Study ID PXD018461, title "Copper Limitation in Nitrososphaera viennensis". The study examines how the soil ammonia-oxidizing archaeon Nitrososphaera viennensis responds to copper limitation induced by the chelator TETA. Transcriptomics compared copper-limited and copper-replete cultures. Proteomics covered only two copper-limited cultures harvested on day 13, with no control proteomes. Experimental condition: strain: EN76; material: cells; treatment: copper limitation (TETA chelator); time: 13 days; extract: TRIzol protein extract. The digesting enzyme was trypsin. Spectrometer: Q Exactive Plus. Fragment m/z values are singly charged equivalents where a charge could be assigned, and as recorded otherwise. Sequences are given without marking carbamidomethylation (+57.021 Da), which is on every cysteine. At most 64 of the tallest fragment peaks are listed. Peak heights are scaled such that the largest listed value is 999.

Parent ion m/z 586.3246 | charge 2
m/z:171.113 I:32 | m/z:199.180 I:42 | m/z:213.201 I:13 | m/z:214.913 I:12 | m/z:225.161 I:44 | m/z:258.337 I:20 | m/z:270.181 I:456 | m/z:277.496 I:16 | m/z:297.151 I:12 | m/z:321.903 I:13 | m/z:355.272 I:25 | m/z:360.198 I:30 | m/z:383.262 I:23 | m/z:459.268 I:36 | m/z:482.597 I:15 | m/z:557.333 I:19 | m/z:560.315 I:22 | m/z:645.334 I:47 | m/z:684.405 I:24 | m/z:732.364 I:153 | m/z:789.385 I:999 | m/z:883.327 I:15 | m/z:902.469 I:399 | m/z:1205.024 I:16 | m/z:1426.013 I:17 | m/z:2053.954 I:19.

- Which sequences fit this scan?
  VGIIGSGEVGQR (0.99)

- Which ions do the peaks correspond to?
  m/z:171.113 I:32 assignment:int. GI | m/z:199.180 I:42 assignment:unassigned | m/z:213.201 I:13 assignment:unassigned | m/z:214.913 I:12 assignment:unassigned | m/z:225.161 I:44 assignment:unassigned | m/z:258.337 I:20 assignment:unassigned | m/z:270.181 I:456 assignment:b3 | m/z:277.496 I:16 assignment:unassigned | m/z:297.151 I:12 assignment:unassigned | m/z:321.903 I:13 assignment:unassigned | m/z:355.272 I:25 assignment:a4 | m/z:360.198 I:30 assignment:y3 | m/z:383.262 I:23 assignment:b4 | m/z:459.268 I:36 assignment:y4 | m/z:482.597 I:15 assignment:unassigned | m/z:557.333 I:19 assignment:unassigned | m/z:560.315 I:22 assignment:unassigned | m/z:645.334 I:47 assignment:y6 | m/z:684.405 I:24 assignment:unassigned | m/z:732.364 I:153 assignment:y7 | m/z:789.385 I:999 assignment:y8 | m/z:883.327 I:15 assignment:unassigned | m/z:902.469 I:399 assignment:y9 | m/z:1205.024 I:16 assignment:unassigned | m/z:1426.013 I:17 assignment:unassigned | m/z:2053.954 I:19 assignment:unassigned.

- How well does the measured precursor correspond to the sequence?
  The error is -0.9 ppm, given a calculated m/z of 586.3251.